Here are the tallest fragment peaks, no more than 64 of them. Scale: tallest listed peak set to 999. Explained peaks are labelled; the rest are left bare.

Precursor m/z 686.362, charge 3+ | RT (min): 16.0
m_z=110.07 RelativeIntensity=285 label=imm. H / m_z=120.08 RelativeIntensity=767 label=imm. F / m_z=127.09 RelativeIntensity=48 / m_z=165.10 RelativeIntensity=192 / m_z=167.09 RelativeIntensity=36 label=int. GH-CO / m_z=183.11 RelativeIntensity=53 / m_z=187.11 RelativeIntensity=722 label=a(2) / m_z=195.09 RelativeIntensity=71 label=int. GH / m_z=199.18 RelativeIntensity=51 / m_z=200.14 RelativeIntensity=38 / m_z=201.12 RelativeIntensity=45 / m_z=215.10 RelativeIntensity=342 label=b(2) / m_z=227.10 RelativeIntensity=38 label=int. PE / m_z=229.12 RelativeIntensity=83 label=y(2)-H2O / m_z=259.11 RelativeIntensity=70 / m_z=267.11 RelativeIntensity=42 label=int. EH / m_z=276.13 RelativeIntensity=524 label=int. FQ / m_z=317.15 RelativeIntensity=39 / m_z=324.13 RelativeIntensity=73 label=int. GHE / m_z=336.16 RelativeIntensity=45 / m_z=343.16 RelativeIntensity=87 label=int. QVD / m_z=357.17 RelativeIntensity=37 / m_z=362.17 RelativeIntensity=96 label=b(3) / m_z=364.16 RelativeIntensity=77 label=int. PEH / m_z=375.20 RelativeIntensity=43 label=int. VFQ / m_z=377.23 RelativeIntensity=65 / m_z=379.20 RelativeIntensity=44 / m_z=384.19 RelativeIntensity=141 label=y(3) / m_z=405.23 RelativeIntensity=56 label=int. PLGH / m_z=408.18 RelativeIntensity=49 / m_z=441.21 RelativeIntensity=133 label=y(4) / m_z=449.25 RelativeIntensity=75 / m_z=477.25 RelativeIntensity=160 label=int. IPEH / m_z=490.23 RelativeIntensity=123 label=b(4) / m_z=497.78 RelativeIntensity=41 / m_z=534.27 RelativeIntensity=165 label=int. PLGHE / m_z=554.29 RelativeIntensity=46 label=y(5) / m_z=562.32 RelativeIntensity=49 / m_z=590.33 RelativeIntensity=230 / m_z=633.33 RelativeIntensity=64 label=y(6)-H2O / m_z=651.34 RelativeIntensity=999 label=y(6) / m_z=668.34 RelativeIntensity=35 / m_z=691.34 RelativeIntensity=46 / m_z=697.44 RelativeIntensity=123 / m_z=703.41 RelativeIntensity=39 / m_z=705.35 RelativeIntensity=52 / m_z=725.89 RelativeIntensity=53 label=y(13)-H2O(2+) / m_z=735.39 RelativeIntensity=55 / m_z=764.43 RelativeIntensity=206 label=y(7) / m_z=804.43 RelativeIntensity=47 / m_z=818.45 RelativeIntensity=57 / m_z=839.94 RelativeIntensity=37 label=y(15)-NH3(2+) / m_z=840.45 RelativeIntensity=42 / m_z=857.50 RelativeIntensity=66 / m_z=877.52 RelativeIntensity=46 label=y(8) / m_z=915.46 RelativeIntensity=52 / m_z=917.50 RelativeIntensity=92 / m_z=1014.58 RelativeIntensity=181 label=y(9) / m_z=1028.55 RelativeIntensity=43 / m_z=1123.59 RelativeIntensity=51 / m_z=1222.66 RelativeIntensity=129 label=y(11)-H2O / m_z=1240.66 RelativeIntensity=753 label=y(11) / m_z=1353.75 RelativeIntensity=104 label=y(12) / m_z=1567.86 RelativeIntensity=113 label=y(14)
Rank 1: DVFQVDIPEHLIPLGHEV
Estimated probability: 99%
Competing matches: nothing close
Mods: none; Formula: C95H145N23O28; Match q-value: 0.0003; Order not shown by the fragments: D1-V2, V5-D6, P8-E9, H16-V18

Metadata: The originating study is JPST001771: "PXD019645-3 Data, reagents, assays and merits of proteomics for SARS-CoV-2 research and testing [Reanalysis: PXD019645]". Sample details: material: cells. Protease for the digest: trypsin. Instrument: Orbitrap Fusion Lumos.